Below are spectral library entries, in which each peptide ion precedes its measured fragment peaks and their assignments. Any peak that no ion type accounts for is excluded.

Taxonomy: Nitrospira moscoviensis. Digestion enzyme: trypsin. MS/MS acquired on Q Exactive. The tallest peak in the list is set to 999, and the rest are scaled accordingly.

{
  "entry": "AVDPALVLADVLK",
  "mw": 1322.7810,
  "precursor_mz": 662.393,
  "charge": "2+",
  "peak_list": [[143.12,999,"a2"],[171.11,541,"b2"],[284.12,526,"internal DPA"],[757.48,457,"y7"],[658.41,351,"y6"],[282.18,288,"internal PAL"],[286.14,270,"b3"],[870.56,235,"y8"],[129.10,224,"y1-18"],[147.11,207,"y1"],[397.21,197,"internal DPAL"],[545.32,196,"y5"],[1038.64,184,"y10"],[941.59,171,"y9"],[381.25,142,"internal PALV"],[399.22,139,"internal VLAD"],[260.20,130,"y2"],[359.26,120,"y3"],[474.29,109,"y4"],[519.83,105,"y10^2"],[130.09,100,"y1-17"],[300.16,98,"internal LAD"],[567.31,68,"b6"]]
}
Confidence in the match: 99%